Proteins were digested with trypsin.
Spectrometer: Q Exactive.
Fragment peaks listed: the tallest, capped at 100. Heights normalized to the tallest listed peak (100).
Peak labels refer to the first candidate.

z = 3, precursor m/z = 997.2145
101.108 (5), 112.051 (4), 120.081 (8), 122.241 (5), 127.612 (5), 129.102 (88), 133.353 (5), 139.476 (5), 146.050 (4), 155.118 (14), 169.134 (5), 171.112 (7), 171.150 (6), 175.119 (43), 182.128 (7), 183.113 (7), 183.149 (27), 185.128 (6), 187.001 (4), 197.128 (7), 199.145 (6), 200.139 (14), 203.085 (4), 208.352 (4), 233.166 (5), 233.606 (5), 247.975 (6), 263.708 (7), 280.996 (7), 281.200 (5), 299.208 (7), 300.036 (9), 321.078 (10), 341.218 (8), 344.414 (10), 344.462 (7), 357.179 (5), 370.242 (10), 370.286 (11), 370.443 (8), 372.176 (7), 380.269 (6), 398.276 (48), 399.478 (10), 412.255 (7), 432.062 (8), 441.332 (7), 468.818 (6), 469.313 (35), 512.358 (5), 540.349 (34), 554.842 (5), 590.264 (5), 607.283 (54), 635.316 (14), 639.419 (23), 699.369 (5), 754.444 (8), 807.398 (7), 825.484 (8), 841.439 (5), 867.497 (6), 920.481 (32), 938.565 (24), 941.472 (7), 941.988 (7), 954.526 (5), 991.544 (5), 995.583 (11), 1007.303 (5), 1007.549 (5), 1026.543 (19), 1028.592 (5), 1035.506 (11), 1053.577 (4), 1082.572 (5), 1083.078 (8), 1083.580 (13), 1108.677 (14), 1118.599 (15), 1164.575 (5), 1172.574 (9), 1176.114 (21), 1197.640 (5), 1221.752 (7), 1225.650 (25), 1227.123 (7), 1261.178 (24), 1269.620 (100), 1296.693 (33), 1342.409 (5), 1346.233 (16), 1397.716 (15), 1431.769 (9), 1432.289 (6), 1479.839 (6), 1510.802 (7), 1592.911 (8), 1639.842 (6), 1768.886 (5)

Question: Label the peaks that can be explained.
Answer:
a1	101.108
VP-CO internal	169.134
AV internal	171.112
VV-CO internal	171.150
y1	175.119
b2-H2O	182.128
b2-NH3	183.113
AL internal	185.128
VP internal	197.128
VV internal	199.145
b2	200.139
b3-H2O	281.200
b3	299.208
AVVA internal	341.218
AAVD internal	357.179
LEE internal	372.176
b4-H2O	380.269
b4	398.276
b5	469.313
a6	512.358
b6	540.349
b12++	554.842
y5-NH3	590.264
y5	607.283
y11++	635.316
b7	639.419
y12++	699.369
b8	754.444
y7	807.398
b9	825.484
y8	920.481
b10	938.565
precursor-NH3+++	991.544
b11	995.583
y18++	1026.543
y9	1035.506
y19++	1083.078
y19++ isotope	1083.580
b12	1108.677
y20++	1118.599
y10	1172.574
y21++	1176.114
b13	1221.752
y22++	1225.650
y23++	1261.178
y11	1269.620
y24++	1296.693
y25++	1346.233
y12	1397.716
b15	1479.839
y13	1510.802
b16	1592.911
y14	1639.842
y15	1768.886

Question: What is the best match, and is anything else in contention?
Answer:
1. KAVVAAVDALGLLEEIKPHDLTVPYGDR	0.99

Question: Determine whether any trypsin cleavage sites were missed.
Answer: n = 1; after K1.

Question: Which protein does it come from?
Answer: Valine--tRNA ligase (valS, Q8XCB3, Escherichia coli), residues 342 to 369.